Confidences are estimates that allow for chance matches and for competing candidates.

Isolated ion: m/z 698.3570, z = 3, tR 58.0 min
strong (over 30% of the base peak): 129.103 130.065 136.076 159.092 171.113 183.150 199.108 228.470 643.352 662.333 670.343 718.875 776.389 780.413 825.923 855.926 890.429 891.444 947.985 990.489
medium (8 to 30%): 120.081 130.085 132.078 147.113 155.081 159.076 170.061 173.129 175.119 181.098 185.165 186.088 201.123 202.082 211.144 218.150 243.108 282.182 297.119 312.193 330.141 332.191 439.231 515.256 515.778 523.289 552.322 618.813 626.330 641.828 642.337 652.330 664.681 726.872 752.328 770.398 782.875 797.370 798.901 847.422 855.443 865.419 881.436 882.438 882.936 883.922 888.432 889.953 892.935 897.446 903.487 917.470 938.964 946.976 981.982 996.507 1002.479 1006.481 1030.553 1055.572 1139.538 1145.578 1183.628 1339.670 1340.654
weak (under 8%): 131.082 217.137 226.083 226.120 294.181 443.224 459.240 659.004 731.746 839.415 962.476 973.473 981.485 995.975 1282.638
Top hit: ISNQVDLSNVCAQYRQVR (prob. 0.99)
Modified residues: none
Calculated monoisotopic mass: 2092.0484 Da
Share of listed intensity explained: 25%
Cleavages seen: 9 of 17
Taxon: Homo sapiens
Measured neutral mass: 2092.049 Da
Stretches of unproven order: N9-V17
Assigned peaks: 136.08 Y immonium; 173.13 a2; 175.12 y1; 201.12 b2; 330.14 internal SNQ; 443.22 b4; 618.81 y10++; 662.33 y11++; 718.88 y12++; 770.40 b7; 776.39 y13++; 825.92 y14++; 881.44 y15-NH3++; 889.95 y15++; 903.49 y7-NH3; 946.98 y16++; 981.49 y17-H2O++; 981.98 y17-NH3++; 990.49 y17++; 1006.48 y8-NH3

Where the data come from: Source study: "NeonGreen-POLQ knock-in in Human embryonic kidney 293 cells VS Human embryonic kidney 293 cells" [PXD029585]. Sample origin: Homo sapiens. Conditions of this sample: strain: HEK-293T; material: nuclear extract; extract: mNeonGreen-Trap immunoprecipitation. Digested with trypsin. Fragment spectra were generated by HCD and measured on Orbitrap Exploris 480.